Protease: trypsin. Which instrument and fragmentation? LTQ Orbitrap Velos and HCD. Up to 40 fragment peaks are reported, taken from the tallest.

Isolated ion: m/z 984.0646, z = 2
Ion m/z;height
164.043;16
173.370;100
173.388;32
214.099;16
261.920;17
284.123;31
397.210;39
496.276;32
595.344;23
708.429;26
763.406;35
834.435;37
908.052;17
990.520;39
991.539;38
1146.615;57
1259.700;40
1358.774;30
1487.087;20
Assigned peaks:
  1146.615 y9
  1259.700 y10
  496.276 b5
  595.344 b6
  708.429 b7
ID: DLLGPVILDYHKITELK
Match confidence: 90%
PTMs: none; Chemical formula: C92H151N21O26; Calculated mass: 1966.1139 Da; Intensity explained: 28%; Bond coverage: 4 of 16; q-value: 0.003; Termini: one end was not made by the enzyme; Residues whose order the peaks leave open: D1-P5, D9-K17